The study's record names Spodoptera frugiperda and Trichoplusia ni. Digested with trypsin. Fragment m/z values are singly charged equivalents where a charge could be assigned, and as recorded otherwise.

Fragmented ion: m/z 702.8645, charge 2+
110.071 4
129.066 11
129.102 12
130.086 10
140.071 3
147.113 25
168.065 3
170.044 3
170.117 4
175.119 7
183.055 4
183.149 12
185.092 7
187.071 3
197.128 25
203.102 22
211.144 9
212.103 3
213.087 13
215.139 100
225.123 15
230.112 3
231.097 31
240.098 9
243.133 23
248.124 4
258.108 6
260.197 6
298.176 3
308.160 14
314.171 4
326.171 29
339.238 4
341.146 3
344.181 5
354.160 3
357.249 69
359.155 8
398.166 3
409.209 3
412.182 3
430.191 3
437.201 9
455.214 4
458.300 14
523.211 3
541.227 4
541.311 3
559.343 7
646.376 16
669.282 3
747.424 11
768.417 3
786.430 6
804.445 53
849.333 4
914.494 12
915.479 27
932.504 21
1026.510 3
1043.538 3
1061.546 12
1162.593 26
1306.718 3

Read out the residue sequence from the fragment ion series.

The precursor has m/z 702.8645 and charge 2+, which gives a neutral mass of 1403.714 Da.

y series (read from the C-terminus; start 19.018, water plus a proton):
y1 147.113: +128.095 = K
y2 260.197: +113.084 = L/I
y3 357.249: +97.052 = P
y4 458.300: +101.051 = T
y5 559.343: +101.043 = T
y6 646.376: +87.033 = S
y7 747.424: +101.048 = T
y8 804.445: +57.021 = G
y9 932.504: +128.059 = Q
y10 1061.546: +129.042 = E
y11 1162.593: +101.047 = T
What remains between the final y ion and the whole peptide (MH+)? 242.13 = a gap that fits E + L/I, or K + N (order open)

In the b series, reading runs from the N-terminus and begins at a proton (1.007):
b2 243.133: +242.126 = a gap that fits E + L/I, or K + N (order open)
b3 344.181: +101.048 = T

From these steps alone: [242.126]TEQGTSTTPLK. Read L as L or I.

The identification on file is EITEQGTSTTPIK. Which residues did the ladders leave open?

242.126 = EI (calculated 242.127)
Calculated mass 1403.714 Da; observed 1403.714 Da.

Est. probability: 99%
Peak labels: 129.10 -> y1-18; 130.09 -> y1-17; 147.11 -> y1; 183.15 -> PI-28 internal; 185.09 -> TT-18 internal; 203.10 -> TT internal; 211.14 -> PI internal; 213.09 -> TE-18 internal; 215.14 -> a2; 225.12 -> b2-18; 230.11 -> EQ-28 internal; 231.10 -> TE internal; 240.10 -> EQ-18 internal; 243.13 -> b2; 258.11 -> EQ internal; 260.20 -> y2; 326.17 -> b3-18; 339.24 -> y3-18; 341.15 -> TEQ-18 internal; 344.18 -> b3; 357.25 -> y3; 359.16 -> TEQ internal; 455.21 -> b4-18; 458.30 -> y4; 559.34 -> y5; 646.38 -> y6; 747.42 -> y7; 786.43 -> y8-18; 804.45 -> y8; 914.49 -> y9-18; 915.48 -> y9-17; 932.50 -> y9; 1043.54 -> y10-18; 1061.55 -> y10; 1162.59 -> y11